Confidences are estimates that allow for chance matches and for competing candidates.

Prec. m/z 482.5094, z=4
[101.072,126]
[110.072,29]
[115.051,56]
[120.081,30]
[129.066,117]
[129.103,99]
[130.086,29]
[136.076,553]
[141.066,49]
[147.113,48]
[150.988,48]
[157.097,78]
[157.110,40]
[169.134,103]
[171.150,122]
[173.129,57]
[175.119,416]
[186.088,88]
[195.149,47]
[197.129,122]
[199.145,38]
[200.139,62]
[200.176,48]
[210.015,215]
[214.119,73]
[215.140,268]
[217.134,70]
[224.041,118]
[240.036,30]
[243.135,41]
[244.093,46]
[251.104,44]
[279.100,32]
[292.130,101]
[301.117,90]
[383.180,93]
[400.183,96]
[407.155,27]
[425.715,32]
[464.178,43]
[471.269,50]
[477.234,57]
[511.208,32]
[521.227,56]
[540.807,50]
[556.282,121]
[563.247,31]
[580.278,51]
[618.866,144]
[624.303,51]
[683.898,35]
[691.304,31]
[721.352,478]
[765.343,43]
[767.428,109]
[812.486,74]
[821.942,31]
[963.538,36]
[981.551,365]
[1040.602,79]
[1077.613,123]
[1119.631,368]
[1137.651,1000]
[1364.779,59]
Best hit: VGGAN[Deamidated]YQVPVEVRPERR
How sure: 98%
Modified residues: deamidation on N5
Molecular formula: C83H135N27O26
Calculated mass: 1926.0072 Da
Error: +0.7 ppm
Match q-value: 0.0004
Neutral mass: 1926.008 Da
Order taken from the database: V1-G2, V12-R16
Identified fragments: Imm-Q at 101.072 | internal GG at 115.051 | internal GA at 129.066 | a2 at 129.103 | Imm-Y at 136.076 | b2 at 157.097 | y1-H2O at 157.110 | internal VP-CO at 169.134 | y1 at 175.119 | internal GGA at 186.088 | internal VP at 197.129 | b3 at 214.119 | internal GAN[Deamidated] at 244.093 | internal N[Deamidated]Y-CO at 251.104 | internal N[Deamidated]Y at 279.100 | internal YQ at 292.130 | internal GGAN[Deamidated] at 301.117 | b5 at 400.183 | internal N[Deamidated]YQ at 407.155 | y7(2+) at 471.269 | b6 at 563.247 | y10(2+) at 618.866 | b7 at 691.304 | y6 at 812.486 | y13(2+) at 821.942 | y8 at 1040.602 | y9-H2O at 1119.631 | y9 at 1137.651 | y11 at 1364.779

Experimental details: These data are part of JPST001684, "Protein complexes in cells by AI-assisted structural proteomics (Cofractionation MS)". Organism of origin: Bacillus subtilis subsp. subtilis str. 168. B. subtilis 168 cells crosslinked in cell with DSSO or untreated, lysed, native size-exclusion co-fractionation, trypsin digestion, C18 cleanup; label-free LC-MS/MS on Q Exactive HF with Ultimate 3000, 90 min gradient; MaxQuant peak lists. Sample conditions: strain: 168. Peptides were produced with trypsin as the protease.